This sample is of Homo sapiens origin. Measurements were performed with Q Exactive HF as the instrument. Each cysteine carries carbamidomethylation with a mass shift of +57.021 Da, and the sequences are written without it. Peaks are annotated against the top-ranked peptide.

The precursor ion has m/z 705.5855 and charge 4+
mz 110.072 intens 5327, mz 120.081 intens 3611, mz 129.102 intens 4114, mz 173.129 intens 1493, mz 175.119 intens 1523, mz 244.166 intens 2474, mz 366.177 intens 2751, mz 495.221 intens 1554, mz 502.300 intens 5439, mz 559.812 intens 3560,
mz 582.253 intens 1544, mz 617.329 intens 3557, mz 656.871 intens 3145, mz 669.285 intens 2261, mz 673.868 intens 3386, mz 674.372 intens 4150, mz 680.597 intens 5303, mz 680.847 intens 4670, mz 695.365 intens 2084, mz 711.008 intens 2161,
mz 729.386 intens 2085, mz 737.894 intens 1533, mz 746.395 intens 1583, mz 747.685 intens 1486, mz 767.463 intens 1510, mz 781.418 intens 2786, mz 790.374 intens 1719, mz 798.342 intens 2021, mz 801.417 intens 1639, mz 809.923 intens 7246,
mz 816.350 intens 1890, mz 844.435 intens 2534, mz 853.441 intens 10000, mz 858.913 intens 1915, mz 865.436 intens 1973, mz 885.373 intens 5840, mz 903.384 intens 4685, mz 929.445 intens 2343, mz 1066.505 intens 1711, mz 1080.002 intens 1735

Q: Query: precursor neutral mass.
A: Neutral mass = 4 × (m/z − 1.00728) = 2818.313 Da.

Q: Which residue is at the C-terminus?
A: Arginine (R)

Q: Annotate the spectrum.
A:
immonium H: 110.072
immonium F: 120.081
y1: 175.119
b3: 366.177
b4: 495.221
y9-H3PO4++: 502.300
y10-H3PO4++: 559.812
b5: 582.253
y11-H3PO4++: 617.329
b6: 669.285
y12-H3PO4++: 673.868
y12-H3PO4++ M+1: 674.372
y13-H3PO4++: 737.894
y7-H3PO4: 767.463
y14-H3PO4++: 781.418
b7-H2O: 798.342
y15-H3PO4++: 809.923
b7: 816.350
y16-H3PO4++: 853.441
y15++: 858.913
y7: 865.436
b8-H2O: 885.373
b8: 903.384

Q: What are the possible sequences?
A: DLHESSFSLSGSQIDDHVPKRAS(ph)AR
Estimated probability: 0.99

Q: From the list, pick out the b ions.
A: b3, b4, b5, b6, b7 and b8.